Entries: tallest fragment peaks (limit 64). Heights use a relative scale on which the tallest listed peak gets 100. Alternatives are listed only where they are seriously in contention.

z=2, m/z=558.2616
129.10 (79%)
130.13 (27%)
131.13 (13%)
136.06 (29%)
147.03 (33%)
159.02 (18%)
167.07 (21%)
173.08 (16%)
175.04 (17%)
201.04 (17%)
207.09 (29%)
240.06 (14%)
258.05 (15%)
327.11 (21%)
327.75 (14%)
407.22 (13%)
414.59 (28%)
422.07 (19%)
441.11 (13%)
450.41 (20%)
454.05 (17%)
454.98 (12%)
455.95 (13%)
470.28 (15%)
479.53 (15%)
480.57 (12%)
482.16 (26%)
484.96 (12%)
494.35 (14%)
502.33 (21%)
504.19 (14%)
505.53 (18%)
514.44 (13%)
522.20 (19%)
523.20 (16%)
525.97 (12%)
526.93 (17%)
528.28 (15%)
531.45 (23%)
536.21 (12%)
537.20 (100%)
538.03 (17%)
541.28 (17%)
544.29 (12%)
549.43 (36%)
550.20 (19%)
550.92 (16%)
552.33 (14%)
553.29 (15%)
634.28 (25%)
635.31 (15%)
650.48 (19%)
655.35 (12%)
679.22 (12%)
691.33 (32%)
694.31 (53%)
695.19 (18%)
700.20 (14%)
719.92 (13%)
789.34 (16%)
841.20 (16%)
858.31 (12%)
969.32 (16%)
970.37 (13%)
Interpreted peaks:
147.03 y1 +K
422.07 y3 +FQ
537.20 y4 +D
634.28 y5 +P
159.02 b2 +AS
482.16 b4 +EH[+57.0215]
694.31 b6 +PD
969.32 b8 +FQ
129.10 y1-H2O
258.05 y2-NH3
549.43 p-H2O^2
538.03 y4+i
695.19 b6+i
Plausible peptides:
- ASEH[+57.0215]PDFQK - 55%
- ASE[+57.0215]HPDFQK - 10%
The site of the modification is ambiguous.

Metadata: Source species: Exaiptasia diaphana. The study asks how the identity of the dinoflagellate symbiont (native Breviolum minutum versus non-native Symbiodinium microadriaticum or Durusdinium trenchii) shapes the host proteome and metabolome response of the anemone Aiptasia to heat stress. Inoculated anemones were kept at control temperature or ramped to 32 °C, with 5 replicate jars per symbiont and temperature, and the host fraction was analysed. The sample: material: host tissue fraction (symbionts removed). Digestion: trypsin. The measurements used Orbitrap Fusion Lumos as the mass spectrometer and HCD for fragmentation. MS2 resolution: low (0.5 m/z tolerance).